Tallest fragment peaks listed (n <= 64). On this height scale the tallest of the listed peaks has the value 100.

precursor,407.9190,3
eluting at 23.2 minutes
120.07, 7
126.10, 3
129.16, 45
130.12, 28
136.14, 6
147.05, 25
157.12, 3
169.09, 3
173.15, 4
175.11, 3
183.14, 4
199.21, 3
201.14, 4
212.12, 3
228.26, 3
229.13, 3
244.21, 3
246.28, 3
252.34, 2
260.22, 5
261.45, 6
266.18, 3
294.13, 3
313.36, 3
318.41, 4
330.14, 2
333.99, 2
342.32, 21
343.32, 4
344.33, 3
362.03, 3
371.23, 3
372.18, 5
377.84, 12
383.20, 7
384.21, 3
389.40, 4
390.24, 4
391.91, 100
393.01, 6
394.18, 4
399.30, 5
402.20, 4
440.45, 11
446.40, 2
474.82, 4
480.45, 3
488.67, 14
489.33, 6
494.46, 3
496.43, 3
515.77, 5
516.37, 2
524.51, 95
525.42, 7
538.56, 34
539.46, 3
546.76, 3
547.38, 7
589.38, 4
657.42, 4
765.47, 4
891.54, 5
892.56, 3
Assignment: RIEAGRVPPVK 99%
Precursor error: -0.1 ppm; Matched intensity: 60%; Backbone bonds with an ion: 5 of 10; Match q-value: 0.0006; Taxon: Ruminiclostridium cellulolyticum; Observed mass: 1220.735 Da; Order not shown by the fragments: R1-E3, A4-R6
Peaks accounted for:
120.07, 7 (?)
126.10, 3 (?)
129.16, 45 (a1 or y1-18)
130.12, 28 (?)
136.14, 6 (?)
147.05, 25 (y1)
157.12, 3 (?)
169.09, 3 (?)
173.15, 4 (?)
175.11, 3 (?)
183.14, 4 (?)
199.21, 3 (?)
201.14, 4 (?)
212.12, 3 (?)
228.26, 3 (?)
229.13, 3 (?)
244.21, 3 (?)
246.28, 3 (y2)
252.34, 2 (?)
260.22, 5 (?)
261.45, 6 (?)
266.18, 3 (?)
294.13, 3 (?)
313.36, 3 (?)
318.41, 4 (?)
330.14, 2 (?)
333.99, 2 (?)
342.32, 21 (b6^2)
343.32, 4 (?)
344.33, 3 (?)
362.03, 3 (?)
371.23, 3 (?)
372.18, 5 (?)
377.84, 12 (?)
383.20, 7 (?)
384.21, 3 (?)
389.40, 4 (?)
390.24, 4 (?)
391.91, 100 (b7^2)
393.01, 6 (?)
394.18, 4 (?)
399.30, 5 (b3)
402.20, 4 (?)
440.45, 11 (y4 or b8^2)
446.40, 2 (?)
474.82, 4 (?)
480.45, 3 (?)
488.67, 14 (b9^2)
489.33, 6 (?)
494.46, 3 (?)
496.43, 3 (?)
515.77, 5 (?)
516.37, 2 (?)
524.51, 95 (y10-18^2)
525.42, 7 (?)
538.56, 34 (b10^2)
539.46, 3 (?)
546.76, 3 (?)
547.38, 7 (?)
589.38, 4 (?)
657.42, 4 (?)
765.47, 4 (?)
891.54, 5 (?)
892.56, 3 (?)

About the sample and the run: Sample conditions: organism: Ruminiclostridium cellulolyticum + Desulfovibrio vulgaris + Methanospirillum hungatei + Methanosaeta concilii; strain: H10 + Hildenborough + JF-1 + GP6; material: cells (quad-culture cell pellet); medium: modified VM medium with 10 g/L cellulose. Enzyme used for proteolysis: trypsin. Instrument used: LTQ Orbitrap Elite. Fragmentation used: HCD. Fragment tolerance: 0.5 m/z.